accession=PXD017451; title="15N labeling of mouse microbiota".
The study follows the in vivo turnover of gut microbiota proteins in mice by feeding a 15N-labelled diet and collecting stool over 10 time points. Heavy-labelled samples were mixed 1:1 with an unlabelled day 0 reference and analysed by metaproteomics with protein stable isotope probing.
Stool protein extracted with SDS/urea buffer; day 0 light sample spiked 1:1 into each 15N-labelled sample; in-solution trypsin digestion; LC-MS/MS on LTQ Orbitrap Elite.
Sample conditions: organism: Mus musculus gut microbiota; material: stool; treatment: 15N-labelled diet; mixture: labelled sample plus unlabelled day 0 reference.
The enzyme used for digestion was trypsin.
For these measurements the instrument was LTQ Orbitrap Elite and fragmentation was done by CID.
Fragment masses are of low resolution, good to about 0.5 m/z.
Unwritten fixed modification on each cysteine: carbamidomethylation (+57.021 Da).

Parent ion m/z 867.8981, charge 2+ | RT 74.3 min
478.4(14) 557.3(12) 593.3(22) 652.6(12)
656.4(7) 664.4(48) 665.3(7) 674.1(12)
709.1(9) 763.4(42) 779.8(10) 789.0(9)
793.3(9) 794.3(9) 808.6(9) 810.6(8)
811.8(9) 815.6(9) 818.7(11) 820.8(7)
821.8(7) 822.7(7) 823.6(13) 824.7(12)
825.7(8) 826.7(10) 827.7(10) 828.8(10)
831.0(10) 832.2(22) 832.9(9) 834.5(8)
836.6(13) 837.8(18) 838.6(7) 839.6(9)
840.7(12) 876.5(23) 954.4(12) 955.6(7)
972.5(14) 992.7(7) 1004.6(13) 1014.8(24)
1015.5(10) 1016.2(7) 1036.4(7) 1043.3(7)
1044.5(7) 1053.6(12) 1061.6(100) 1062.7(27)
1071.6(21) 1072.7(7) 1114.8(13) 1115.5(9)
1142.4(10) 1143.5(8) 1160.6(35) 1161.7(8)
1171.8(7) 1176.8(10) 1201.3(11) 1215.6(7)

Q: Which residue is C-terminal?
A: K = lysine.

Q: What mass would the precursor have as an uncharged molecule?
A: 1733.782 Da, which is the difference m/z − 1.00728 multiplied by 2.

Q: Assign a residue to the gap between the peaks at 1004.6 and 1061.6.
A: Gap: 57.0 | Match: glycine (G) | Residue mass: 57.0

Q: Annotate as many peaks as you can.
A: y4 at 478.4; b6-H2O at 557.3; y5 at 593.3; b7-H2O at 656.4; y6 at 664.4; y6 isotope at 665.3; y7 at 763.4; y15++ at 789.0; y8 at 876.5; b10-H2O at 954.4; b10 at 972.5; y9 at 1004.6; y10 at 1061.6; y10 isotope at 1062.7; b11 at 1071.6; b11 isotope at 1072.7; y11 at 1160.6; y11 isotope at 1161.7

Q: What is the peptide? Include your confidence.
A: SAGDDEVGQLVADAMEK
Confidence: 0.99
Runners-up: none in contention

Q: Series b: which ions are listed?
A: b10 and b11.

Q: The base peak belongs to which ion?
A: It is y10 at m/z 1061.6: the last 10 residues (GQLVADAMEK), charge 1+.

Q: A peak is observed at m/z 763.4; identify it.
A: m/z 763.4 = y7; the last 7 residues (VADAMEK), charge 1+.

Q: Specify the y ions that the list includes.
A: y4, y5, y6, y7, y8, y9, y10, y11 and y15.